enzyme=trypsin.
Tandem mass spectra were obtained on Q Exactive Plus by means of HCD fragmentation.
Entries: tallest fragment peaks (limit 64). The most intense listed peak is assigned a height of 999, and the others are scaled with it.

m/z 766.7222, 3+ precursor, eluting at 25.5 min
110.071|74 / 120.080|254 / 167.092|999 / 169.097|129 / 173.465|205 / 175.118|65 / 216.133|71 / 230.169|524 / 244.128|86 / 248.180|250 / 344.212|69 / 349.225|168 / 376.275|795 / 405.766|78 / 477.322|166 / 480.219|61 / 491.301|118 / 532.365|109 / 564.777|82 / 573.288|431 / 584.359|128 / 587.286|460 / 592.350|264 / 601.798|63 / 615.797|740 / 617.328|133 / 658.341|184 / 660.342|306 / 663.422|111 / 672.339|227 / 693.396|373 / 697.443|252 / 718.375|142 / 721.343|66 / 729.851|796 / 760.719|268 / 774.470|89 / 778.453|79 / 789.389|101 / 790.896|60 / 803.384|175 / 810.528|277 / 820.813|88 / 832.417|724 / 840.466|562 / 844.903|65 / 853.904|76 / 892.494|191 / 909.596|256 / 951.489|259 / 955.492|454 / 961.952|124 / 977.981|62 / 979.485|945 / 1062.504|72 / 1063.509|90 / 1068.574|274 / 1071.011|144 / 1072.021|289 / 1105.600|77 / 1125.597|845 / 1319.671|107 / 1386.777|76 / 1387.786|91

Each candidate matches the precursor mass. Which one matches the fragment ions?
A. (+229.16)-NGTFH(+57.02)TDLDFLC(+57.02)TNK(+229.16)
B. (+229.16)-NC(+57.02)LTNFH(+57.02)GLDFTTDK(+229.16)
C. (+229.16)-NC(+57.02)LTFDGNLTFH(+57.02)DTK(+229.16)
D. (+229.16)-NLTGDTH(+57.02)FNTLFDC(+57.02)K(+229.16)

B ((+229.16)-NC(+57.02)LTNFH(+57.02)GLDFTTDK(+229.16)).

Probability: 90%
Annotation: {"y1": 376.275, "y2": 491.301, "y3": 592.350, "y4": 693.396, "y5": 840.466, "y6": 955.492, "y7": 1068.574, "y8": 1125.597, "y9": 1319.671, "y9^2": 660.342, "y11^2": 790.896, "y14^2": 977.981, "b1": 344.212, "b3": 617.328, "b4": 718.375, "b5": 832.417, "b6": 979.485, "b7^2": 587.286, "b8^2": 615.797, "b9^2": 672.339, "b10^2": 729.851, "b11^2": 803.384, "b12^2": 853.904, "b14^2": 961.952, "b10-NH3^2": 721.343, "b12-H2O^2": 844.903, "a6": 951.489, "prec-H2O^3": 760.719, "internal H(+57.02)GLD": 480.219, "immonium H": 110.071, "immonium F": 120.080, "intact tag": 230.169}